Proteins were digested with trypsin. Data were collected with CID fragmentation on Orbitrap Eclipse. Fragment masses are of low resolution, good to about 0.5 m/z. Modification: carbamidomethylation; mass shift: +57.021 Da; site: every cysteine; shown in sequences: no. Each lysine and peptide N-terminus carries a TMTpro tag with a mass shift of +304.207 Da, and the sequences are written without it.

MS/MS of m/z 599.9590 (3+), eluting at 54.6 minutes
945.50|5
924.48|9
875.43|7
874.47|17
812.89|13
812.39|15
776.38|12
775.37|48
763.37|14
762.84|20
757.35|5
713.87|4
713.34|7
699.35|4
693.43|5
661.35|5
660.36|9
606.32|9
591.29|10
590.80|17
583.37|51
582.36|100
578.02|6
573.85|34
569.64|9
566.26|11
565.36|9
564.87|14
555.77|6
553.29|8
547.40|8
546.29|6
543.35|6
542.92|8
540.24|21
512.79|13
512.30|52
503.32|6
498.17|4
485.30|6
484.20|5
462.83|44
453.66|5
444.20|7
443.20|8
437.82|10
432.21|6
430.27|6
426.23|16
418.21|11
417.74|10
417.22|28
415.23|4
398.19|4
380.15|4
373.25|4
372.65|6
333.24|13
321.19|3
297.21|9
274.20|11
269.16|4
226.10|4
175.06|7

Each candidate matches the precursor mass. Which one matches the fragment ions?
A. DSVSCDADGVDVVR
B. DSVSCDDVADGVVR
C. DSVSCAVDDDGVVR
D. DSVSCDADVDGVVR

The answer is C, DSVSCAVDDDGVVR. Ion types: b and y; matched: 9 for A, 9 for B, 13 for C and 10 for D.

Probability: 0.99
Peak identities:
175.06  y1
274.20  y2
373.25  y3
430.27  y4
660.36  y6
775.37  y7
874.47  y8
437.82  y8^2
945.50  y9
553.29  y10^2
606.32  b3
693.43  b4
924.48  b6
462.83  b6^2
512.30  b7^2
569.64  b8^2
713.34  b11^2
762.84  b12^2
812.39  b13^2
661.35  y6 isotope
776.38  y7 isotope
875.43  y8 isotope